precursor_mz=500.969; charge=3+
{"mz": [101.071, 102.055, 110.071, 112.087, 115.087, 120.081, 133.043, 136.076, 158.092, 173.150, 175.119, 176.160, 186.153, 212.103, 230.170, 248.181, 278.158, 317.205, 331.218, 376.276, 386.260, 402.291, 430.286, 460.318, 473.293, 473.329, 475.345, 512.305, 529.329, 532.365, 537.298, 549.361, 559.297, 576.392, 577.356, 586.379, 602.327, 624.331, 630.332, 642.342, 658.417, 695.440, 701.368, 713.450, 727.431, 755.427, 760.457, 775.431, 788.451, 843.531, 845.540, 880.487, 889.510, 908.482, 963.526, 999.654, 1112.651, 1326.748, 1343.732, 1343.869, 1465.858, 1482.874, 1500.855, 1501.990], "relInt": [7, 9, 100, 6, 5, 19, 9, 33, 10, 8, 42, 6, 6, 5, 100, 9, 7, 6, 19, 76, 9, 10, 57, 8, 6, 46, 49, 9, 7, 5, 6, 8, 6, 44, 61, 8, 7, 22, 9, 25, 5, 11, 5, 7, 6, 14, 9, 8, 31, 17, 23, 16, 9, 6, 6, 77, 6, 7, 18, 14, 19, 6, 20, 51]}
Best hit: [TMT6plex]-TVFPNHTVK[TMT6plex] (prob. 99%)
Mods: a TMT 6/10/11-plex tag on the N-terminus and a TMT 6/10/11-plex tag on K9 | Molecular formula: C64[13C]8H115N15[15N]2O17 | Theoretical neutral mass: 1499.8866 Da | Backbone bonds with an ion: 7 of 8 | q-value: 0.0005 | From protein: AT-rich interactive domain-containing protein 2 (ARID2, Q68CP9) | Protein's organism: Homo sapiens
What each peak is: 110.07 -> imm(H), 120.08 -> imm(F), 230.17 -> whole tag, 331.22 -> b1, 376.28 -> y1, 402.29 -> a2, 430.29 -> b2, 475.35 -> y2, 549.36 -> a3, 576.39 -> y3, 577.36 -> b3, 695.44 -> y4-H2O, 713.45 -> y4, 760.46 -> a5, 788.45 -> b5, 908.48 -> b6-NH3

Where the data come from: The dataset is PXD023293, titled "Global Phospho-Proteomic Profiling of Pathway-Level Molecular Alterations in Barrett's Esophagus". The sample was taken from Homo sapiens. The protein sample was treated with trypsin for digestion. The mass spectrometer was Q Exactive HF-X. Peaks come from MaxQuant's processed lists, in which most multiply charged fragments are given as 1+.